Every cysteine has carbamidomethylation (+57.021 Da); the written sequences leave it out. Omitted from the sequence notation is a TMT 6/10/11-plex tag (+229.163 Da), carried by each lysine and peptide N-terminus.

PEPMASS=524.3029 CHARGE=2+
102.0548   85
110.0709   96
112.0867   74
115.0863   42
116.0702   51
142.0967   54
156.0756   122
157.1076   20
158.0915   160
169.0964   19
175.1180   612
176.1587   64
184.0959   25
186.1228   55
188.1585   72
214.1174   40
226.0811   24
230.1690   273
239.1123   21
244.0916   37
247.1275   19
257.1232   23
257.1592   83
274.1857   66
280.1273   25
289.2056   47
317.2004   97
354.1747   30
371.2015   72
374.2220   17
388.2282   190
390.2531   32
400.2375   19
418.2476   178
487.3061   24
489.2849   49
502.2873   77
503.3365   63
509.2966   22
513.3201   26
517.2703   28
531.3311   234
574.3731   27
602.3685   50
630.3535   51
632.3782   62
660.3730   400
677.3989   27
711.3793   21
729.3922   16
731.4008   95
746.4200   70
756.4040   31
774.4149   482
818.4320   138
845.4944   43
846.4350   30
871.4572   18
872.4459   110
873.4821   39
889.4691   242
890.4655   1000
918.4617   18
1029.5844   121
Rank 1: STLENVR (0.99)
Precursor error: -1.0 ppm
Matched intensity: 59%
Bonds covered: 6 of 6
Stretches of unproven order: none
Assignments:
102.0548   85 "Imm-E"
110.0709   96 "n/a"
112.0867   74 "Imm-R-NH3"
115.0863   42 "n/a"
116.0702   51 "n/a"
142.0967   54 "n/a"
156.0756   122 "n/a"
157.1076   20 "y1-H2O+"
158.0915   160 "y1-NH3+"
169.0964   19 "n/a"
175.1180   612 "y1+"
176.1587   64 "n/a"
184.0959   25 "n/a"
186.1228   55 "int(NV-CO)"
188.1585   72 "n/a"
214.1174   40 "int(NV)"
226.0811   24 "int(EN-H2O)"
230.1690   273 "cleaved tag"
239.1123   21 "n/a"
244.0916   37 "int(EN)"
247.1275   19 "n/a"
257.1232   23 "n/a"
257.1592   83 "y2-NH3+"
274.1857   66 "y2+"
280.1273   25 "n/a"
289.2056   47 "a1+"
317.2004   97 "b1+"
354.1747   30 "n/a"
371.2015   72 "y3-NH3+"
374.2220   17 "n/a"
388.2282   190 "y3+"
390.2531   32 "a2+"
400.2375   19 "b2-H2O+"
418.2476   178 "b2+"
487.3061   24 "n/a"
489.2849   49 "n/a"
502.2873   77 "n/a"
503.3365   63 "a3+"
509.2966   22 "n/a"
513.3201   26 "b3-H2O+"
517.2703   28 "y4+"
531.3311   234 "b3+"
574.3731   27 "n/a"
602.3685   50 "n/a"
630.3535   51 "y5+"
632.3782   62 "a4+"
660.3730   400 "b4+"
677.3989   27 "n/a"
711.3793   21 "n/a"
729.3922   16 "n/a"
731.4008   95 "y6+"
746.4200   70 "a5+"
756.4040   31 "b5-H2O+"
774.4149   482 "b5+"
818.4320   138 "n/a"
845.4944   43 "a6+"
846.4350   30 "n/a"
871.4572   18 "n/a"
872.4459   110 "n/a"
873.4821   39 "b6+"
889.4691   242 "n/a"
890.4655   1000 "n/a"
918.4617   18 "n/a"
1029.5844   121 "n/a"

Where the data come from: The sample material stems from Nematostella vectensis. Conditions of this sample: material: decellularized mesoglea (extracellular matrix). Peptides were generated by digestion with trypsin. Mass spectrometer: Q Exactive.